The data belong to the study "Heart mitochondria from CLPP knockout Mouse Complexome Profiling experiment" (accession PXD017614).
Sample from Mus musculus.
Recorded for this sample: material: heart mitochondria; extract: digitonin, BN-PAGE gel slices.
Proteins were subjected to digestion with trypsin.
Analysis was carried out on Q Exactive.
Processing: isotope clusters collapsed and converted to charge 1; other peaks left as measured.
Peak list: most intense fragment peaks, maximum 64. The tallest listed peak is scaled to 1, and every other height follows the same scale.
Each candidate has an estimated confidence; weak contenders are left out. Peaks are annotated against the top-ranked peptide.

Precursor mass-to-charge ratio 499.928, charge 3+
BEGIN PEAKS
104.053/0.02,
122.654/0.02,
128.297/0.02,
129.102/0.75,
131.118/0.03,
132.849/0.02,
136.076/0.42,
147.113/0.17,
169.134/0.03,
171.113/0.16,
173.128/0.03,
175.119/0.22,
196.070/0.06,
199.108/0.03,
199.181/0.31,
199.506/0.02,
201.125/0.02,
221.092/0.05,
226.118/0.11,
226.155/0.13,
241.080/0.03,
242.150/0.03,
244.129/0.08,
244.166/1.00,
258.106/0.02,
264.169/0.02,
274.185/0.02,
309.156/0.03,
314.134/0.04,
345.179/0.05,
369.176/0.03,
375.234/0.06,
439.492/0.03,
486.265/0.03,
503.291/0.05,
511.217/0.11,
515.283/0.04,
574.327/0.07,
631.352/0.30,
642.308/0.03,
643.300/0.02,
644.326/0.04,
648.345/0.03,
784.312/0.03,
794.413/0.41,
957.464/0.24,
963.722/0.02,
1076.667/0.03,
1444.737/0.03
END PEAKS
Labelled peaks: y1 +R at 175.119; y2 +V at 274.185; y3 +T at 375.234; y4 +Q at 503.291; y5 +A at 574.327; y6 +G at 631.352; y7 +Y at 794.413; y8 +Y at 957.464; y4-NH3 at 486.265; y11-H2O++ at 642.308; a2 at 169.134; internal PTD at 314.134; imm. Y at 136.076
Rank 1: VPTDKYYGAQTVR, 99%
PTMs: none
Molecular formula: C67H104N18O21
Theoretical neutral mass: 1496.7623 Da
Backbone bonds with an ion: 8 of 12
Protein: Fumarate hydratase, mitochondrial (Fh, P97807)
Protein positions: 59-71
Organism: Mus musculus
Observed mass: 1496.762 Da
Stretches of unproven order: V1-K5